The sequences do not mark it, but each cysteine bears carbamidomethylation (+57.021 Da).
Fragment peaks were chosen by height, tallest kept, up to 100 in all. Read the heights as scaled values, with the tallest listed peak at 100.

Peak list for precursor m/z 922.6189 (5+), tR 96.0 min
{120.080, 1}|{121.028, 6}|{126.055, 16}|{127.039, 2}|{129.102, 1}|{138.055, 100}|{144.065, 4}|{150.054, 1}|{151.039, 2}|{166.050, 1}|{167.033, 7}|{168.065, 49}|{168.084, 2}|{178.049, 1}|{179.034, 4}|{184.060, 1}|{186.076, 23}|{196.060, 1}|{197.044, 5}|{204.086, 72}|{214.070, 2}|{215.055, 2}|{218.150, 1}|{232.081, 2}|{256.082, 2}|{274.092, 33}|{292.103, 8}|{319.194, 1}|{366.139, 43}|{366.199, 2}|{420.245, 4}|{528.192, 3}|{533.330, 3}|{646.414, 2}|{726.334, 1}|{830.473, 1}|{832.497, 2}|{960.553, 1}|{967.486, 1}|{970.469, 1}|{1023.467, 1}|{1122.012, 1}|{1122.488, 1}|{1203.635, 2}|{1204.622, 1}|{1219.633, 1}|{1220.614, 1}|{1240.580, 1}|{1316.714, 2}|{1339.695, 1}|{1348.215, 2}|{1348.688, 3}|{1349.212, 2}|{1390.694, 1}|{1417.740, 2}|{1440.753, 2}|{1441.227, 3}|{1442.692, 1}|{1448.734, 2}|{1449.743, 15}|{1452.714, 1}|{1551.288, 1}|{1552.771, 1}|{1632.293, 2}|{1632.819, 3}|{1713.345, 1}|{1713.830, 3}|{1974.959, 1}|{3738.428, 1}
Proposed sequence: M[Oxidation]VSHHN[Glycan:HexNAc4Hex5NeuAc1]LTTGATLINEQWLLTTAK
Est. probability: 90%
Formula: C191H310N38O90S
Precursor error: +0.2 ppm
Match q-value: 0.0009
Observed mass: 4608.058 Da
Ions assigned: 218.150 y2, 319.194 y3, 420.245 y4, 533.330 y5, 646.414 y6, 832.497 y7, 960.553 y8, 1203.635 y10, 1316.714 y11, 129.102 y1-H2O, 138.055 HexNAc fragment oxonium, 144.065 HexNAc fragment oxonium, 168.065 HexNAc-2H2O oxonium, 186.076 HexNAc-H2O oxonium, 204.086 HexNAc oxonium, 274.092 NeuAc-H2O oxonium, 292.103 NeuAc oxonium, 366.139 HexHexNAc oxonium, 528.192 Hex2HexNAc oxonium, 1348.215 Y0^2, 1449.743 Y1^2, 1551.288 Y2^2, 1632.293 Y3^2, 1713.345 Y4^2

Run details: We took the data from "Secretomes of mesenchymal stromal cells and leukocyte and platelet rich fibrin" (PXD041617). Species: Homo sapiens. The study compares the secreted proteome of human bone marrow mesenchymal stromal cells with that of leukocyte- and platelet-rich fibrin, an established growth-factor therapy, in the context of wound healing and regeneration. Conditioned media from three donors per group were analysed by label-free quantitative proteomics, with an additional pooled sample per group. Sample conditions: material: L-PRF conditioned medium; extract: conditioned medium, 3 kDa ultrafiltration. Digestion of the proteins employed trypsin. The spectra come from LTQ Orbitrap Elite, and fragmentation was by HCD.